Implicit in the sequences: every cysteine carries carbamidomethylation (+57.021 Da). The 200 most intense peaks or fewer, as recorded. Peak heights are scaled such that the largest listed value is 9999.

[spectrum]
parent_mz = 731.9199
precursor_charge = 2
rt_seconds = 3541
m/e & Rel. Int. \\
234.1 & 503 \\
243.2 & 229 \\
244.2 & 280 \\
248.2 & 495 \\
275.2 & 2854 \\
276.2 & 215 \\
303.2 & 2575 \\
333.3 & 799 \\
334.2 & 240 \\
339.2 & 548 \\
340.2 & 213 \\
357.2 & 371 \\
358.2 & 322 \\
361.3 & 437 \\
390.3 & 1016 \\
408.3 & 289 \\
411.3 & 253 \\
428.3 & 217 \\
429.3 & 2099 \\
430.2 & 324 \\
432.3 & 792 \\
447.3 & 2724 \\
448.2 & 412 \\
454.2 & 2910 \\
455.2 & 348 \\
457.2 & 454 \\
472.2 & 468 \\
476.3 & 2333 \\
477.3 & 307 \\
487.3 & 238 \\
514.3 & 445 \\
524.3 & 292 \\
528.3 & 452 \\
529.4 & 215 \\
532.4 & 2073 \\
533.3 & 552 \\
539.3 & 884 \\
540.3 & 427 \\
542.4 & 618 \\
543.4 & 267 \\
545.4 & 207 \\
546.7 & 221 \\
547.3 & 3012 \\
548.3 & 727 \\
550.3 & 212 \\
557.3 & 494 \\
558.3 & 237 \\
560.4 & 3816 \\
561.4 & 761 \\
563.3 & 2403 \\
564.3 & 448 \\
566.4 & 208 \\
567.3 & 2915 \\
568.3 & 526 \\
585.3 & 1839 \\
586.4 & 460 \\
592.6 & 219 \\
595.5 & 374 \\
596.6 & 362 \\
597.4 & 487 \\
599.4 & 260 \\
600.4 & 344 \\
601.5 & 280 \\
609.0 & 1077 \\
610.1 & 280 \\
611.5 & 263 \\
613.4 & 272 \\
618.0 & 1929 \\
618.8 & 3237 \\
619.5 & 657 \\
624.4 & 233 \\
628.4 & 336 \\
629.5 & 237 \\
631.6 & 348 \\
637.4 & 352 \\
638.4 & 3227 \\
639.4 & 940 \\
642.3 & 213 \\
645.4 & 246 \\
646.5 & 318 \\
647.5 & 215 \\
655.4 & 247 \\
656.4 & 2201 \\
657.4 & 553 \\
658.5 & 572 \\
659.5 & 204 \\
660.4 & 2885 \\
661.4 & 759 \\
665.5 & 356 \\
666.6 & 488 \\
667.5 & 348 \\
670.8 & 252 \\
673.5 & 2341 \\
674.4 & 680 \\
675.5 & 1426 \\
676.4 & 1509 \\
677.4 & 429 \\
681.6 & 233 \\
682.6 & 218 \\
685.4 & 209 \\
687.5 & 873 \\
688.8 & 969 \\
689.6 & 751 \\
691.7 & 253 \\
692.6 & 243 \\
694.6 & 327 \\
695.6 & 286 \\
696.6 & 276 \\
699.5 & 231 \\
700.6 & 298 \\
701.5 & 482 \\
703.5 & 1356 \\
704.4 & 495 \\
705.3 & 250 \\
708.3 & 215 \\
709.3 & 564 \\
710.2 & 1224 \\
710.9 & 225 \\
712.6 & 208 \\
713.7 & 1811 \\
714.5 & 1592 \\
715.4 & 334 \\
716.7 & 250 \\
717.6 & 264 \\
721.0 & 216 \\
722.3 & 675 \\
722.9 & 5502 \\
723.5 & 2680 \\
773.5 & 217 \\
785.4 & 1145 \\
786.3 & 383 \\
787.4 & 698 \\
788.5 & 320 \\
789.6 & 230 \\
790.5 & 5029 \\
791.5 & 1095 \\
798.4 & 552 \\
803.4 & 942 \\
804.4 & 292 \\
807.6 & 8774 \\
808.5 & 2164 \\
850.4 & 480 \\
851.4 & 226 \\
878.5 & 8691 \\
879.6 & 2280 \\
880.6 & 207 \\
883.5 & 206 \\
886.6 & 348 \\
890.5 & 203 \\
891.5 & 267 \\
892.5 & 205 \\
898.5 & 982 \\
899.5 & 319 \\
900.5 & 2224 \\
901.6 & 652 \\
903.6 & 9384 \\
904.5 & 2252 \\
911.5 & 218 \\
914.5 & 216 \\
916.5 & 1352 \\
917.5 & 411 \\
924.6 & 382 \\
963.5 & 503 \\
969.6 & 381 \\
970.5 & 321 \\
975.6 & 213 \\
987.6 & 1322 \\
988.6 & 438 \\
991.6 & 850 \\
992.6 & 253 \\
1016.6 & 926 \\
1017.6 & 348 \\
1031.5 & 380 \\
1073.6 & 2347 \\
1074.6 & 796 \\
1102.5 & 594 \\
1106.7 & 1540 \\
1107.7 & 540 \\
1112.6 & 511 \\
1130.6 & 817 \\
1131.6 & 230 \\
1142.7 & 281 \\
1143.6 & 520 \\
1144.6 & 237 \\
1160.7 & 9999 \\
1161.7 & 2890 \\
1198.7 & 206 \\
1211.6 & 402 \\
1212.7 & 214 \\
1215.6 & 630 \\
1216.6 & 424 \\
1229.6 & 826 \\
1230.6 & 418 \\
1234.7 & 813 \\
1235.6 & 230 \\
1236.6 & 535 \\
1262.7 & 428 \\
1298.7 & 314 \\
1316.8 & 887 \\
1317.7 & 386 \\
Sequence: [+26.0157]-IYSGILNLSDITK (75%)
Measured neutral mass: 1461.825 Da
Annotation:
y2: 248.2
a2: 275.2
b2: 303.2
y3: 361.3
b3: 390.3
b4-H2O: 429.3
b4-H2O 13C: 430.2
b4: 447.3
b4 13C: 448.2
y4: 476.3
y4 13C: 477.3
a5: 532.4
b5-H2O: 542.4
b5-H2O 13C: 543.4
b5: 560.4
b5 13C: 561.4
y5: 563.3
y5 13C: 564.3
b6-H2O: 655.4
b6: 673.5
b6 13C: 674.4
y6: 676.4
y6 13C: 677.4
precursor-H2O++: 722.9
b7: 787.4
b7 13C: 788.5
y7: 790.5
y7 13C: 791.5
b8-NH3: 883.5
y8-NH3: 886.6
b8: 900.5
b8 13C: 901.6
y8: 903.6
y8 13C: 904.5
b9-H2O: 969.6
b9: 987.6
b9 13C: 988.6
y9: 1016.6
y9 13C: 1017.6
y10: 1073.6
b10: 1102.5
y11-H2O: 1142.7
y11: 1160.7
y11 13C: 1161.7
b11-NH3: 1198.7
b11: 1215.6
b11 13C: 1216.6
b12: 1316.8
b12 13C: 1317.7

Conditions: Conditions of this sample: run type: standard; material: synthetic tryptic peptide pool. Fragmentation was carried out by CID, with Orbitrap Fusion ETD as the instrument. Fragments were measured at unit resolution, so match them within 0.5 m/z. Material: synthetic peptides.